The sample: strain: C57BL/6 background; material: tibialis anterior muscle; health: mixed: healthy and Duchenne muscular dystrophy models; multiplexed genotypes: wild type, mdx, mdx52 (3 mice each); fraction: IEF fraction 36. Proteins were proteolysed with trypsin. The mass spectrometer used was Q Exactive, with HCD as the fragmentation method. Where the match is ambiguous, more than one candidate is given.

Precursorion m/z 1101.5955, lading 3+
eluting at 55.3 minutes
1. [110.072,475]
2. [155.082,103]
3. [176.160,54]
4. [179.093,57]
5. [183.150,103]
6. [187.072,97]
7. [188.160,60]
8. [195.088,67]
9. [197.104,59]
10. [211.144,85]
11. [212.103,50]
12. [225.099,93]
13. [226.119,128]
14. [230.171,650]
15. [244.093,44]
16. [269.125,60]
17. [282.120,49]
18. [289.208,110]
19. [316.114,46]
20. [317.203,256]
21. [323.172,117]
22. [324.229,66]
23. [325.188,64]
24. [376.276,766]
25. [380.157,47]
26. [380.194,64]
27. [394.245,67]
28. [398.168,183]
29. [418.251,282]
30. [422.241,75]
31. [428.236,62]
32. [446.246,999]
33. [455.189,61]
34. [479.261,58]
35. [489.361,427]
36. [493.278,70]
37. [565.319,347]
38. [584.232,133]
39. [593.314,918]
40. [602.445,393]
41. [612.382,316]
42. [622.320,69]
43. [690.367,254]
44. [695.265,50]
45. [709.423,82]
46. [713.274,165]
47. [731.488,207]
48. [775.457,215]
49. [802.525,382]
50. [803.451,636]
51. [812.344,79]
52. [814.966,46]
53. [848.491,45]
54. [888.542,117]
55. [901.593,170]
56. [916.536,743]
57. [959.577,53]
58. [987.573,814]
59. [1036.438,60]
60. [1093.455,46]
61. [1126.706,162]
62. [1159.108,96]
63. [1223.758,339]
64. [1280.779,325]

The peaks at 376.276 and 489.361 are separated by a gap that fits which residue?
The separation is 113.085, consistent with leucine or isoleucine (L/I) at residue mass 113.084.

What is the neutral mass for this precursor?
Using (m/z − 1.00728) × 3, the mass is 3301.765 Da.

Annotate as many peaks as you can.
  376.276 y1
  489.361 y2
  602.445 y3
  731.488 y4
  802.525 y5
  901.593 y6
  1126.706 y8
  1223.758 y9
  612.382 y9(2+)
  1280.779 y10
  709.423 y11(2+)
  317.203 b1
  446.246 b2
  593.314 b3
  690.367 b4
  803.451 b5
  916.536 b6
  987.573 b7
  428.236 b2-18
  289.208 a1
  418.251 a2
  565.319 a3
  775.457 a5
  888.542 a6
  959.577 a7
  155.082 int. PG
  183.150 int. PI-28
  187.072 int. GE
  195.088 int. HG
  197.104 int. SH-28
  211.144 int. PI
  212.103 int. PGG
  225.099 int. SH
  226.119 int. PQ
  244.093 int. GGE
  269.125 int. PGGG
  282.120 int. SHG
  316.114 int. EGE
  323.172 int. PPQ
  324.229 int. PIL
  325.188 int. PQV
  380.194 int. GPPQ
  398.168 int. PGGGE
  422.241 int. PPQV
  455.189 int. PGGGEG
  493.278 int. PPQVA
  622.320 int. PPQVAE
  110.072 imm H
  230.171 whole tag

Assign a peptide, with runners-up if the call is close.
[TMT6plex]-SEFPILAPGGGEGEEVSHGPPQVAELLK[TMT6plex]
Est. probability: 0.99

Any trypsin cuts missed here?
It has none.